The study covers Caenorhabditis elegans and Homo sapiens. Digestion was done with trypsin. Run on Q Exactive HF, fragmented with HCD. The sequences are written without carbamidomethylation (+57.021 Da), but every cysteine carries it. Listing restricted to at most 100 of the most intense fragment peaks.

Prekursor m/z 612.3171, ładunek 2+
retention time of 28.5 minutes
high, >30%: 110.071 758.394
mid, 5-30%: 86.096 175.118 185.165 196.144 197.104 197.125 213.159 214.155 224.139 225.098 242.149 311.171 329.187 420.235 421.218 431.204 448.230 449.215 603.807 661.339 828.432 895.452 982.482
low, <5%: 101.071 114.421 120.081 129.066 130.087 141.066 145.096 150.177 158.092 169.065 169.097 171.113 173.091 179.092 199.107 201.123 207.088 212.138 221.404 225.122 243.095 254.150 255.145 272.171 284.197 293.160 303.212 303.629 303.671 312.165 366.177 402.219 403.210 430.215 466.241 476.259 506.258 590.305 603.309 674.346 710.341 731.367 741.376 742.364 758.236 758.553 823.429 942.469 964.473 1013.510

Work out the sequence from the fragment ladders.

The precursor ion (m/z 612.3171, charge 2+) has a neutral mass of 1222.620 Da.

y ladder from the C-terminus, baseline water + proton = 19.018:
y1 175.118: +156.100 = R
y2 272.171: +97.053 = P
y4 476.259: +204.088 = perhaps F + G (order unknown)
y5 590.305: +114.046 = N
y6 661.339: +71.034 = A
y7 758.394: +97.055 = P
y9 982.482: +224.088 = perhaps H + S (order unknown)
Step from the last y ion to MH+: 241.14 = perhaps L/I + Q (order unknown)

From the N-terminus, the b series, with one proton (1.007) as its origin:
b2 242.149: +241.142 = perhaps L/I + Q (order unknown)
b4 466.241: +224.092 = perhaps H + S (order unknown)
b? 895.452: +429.211 = a stretch that the mass alone does not identify
Last b -> MH+ - H2O (whole peptide): 310.16 = a stretch that the mass alone does not identify

b 895.452 plus y 476.259 differs from the neutral mass plus two protons by 147.08 = F
b 895.452 plus y 272.171 differs from the neutral mass plus two protons by 57.01 = G

These steps get as far as [241.142 Da][224.092 Da]PANFGPR, leaving the gaps open.

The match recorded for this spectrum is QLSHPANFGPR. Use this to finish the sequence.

Gap 241.142 -> QL (241.143)
Gap 224.092 -> SH (224.091)
Its calculated mass is 1222.621 Da, and the precursor gives 1222.620.

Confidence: firm, 99%
Identified fragments:
758.394 y7+
110.071 immonium H
214.155 a2+
982.482 y9+
197.104 internal SH-CO
225.098 internal SH
224.139 b2-H2O+
449.215 b4-NH3+
895.452 b8+
242.149 b2+
448.230 b8++
661.339 y6+
311.171 b3-H2O+
603.807 precursor-NH3++
86.096 immonium L/I
175.118 y1+
741.376 y7-NH3+
255.145 y2-NH3+
603.309 precursor-H2O++
225.122 b2-NH3+
590.305 y5+
312.165 y3-NH3+
158.092 y1-NH3+
476.259 y4+
201.123 internal LS
169.097 internal PA
207.088 internal SH-H2O
272.171 y2+
101.071 a1+
964.473 y9-H2O+
366.177 b7-NH3++
466.241 b4+
120.081 immonium F